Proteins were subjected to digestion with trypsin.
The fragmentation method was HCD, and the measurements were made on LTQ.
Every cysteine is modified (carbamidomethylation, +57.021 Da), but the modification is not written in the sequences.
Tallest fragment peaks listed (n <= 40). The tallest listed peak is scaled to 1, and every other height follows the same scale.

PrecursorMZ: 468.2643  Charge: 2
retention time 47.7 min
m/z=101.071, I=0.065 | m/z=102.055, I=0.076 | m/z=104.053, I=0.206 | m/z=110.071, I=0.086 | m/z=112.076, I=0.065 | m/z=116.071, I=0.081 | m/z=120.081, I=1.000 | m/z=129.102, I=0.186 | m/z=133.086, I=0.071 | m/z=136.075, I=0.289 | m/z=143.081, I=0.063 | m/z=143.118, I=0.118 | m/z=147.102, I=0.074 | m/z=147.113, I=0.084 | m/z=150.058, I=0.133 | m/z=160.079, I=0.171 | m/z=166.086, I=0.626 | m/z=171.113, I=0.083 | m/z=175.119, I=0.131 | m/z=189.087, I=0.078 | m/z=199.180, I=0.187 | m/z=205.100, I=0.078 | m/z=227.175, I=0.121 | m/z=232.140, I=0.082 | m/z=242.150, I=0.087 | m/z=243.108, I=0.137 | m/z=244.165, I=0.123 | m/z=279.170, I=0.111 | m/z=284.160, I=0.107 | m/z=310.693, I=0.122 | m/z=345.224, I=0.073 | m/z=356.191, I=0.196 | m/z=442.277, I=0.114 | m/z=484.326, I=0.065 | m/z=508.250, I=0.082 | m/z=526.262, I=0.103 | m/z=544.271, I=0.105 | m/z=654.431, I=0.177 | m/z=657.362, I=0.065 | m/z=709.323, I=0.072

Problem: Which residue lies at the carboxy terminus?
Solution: F (phenylalanine).

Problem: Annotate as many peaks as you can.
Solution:
m/z 101.071: imm(Q)
m/z 120.081: imm(F)
m/z 166.086: y1
m/z 189.087: b2
m/z 243.108: int(GGQ)
m/z 279.170: y2
m/z 284.160: b3-H2O
m/z 356.191: int(IGGQ)
m/z 526.262: b6-H2O
m/z 544.271: b6
m/z 657.362: b7

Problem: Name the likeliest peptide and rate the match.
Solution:
1) STIGGQILF [high]

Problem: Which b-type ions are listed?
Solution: b2, b6 and b7.

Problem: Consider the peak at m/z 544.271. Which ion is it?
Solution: Ion: b6. m/z: 544.271. Corresponds to the first 6 residues (STIGGQ), charge 1+.